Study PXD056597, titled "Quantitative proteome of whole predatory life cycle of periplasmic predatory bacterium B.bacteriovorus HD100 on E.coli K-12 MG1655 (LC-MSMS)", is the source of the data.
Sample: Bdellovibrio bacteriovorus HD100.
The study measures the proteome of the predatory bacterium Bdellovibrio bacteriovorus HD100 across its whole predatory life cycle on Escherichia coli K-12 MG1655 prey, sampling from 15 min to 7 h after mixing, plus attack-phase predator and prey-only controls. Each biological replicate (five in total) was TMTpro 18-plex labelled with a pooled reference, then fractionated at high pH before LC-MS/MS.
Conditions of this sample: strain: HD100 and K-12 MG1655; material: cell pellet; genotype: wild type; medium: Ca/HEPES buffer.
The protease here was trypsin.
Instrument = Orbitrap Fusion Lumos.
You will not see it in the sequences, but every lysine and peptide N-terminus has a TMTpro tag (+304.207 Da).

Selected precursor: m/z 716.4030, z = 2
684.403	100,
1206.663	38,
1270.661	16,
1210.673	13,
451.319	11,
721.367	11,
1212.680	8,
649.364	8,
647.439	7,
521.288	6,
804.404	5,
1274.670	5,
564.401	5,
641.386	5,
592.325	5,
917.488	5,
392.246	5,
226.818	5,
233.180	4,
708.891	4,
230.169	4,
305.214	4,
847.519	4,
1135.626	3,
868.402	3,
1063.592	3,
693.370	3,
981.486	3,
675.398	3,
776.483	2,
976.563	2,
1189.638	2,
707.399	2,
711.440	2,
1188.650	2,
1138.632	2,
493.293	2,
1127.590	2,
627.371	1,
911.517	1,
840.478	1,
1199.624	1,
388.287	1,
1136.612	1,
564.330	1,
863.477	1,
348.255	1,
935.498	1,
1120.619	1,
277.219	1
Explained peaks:
684.403	parent-CH4SO^2
451.319	y1
721.367	b4
647.439	y3-CH4SO
521.288	b2
804.404	b5-CH4SO
564.401	y2
592.325	b3
917.488	b6-CH4SO
392.246	b1
305.214	tag ion
847.519	y5-CH4SO
868.402	b5
693.370	a4
981.486	b6
776.483	y4-CH4SO
976.563	y6-CH4SO
707.399	parent-H2O^2
711.440	y3
493.293	a2
911.517	y5
840.478	y4
564.330	a3
Top candidate: SEAEM[+15.9949]LK
Certainty: 99%
Calculated monoisotopic mass: 1430.7936 Da | Share of listed intensity explained: 58% | Cleavages seen: 6 of 6 | Protein's organism: Bdellovibrio bacteriovorus | Measured neutral mass: 1430.791 Da | Stretches of unproven order: none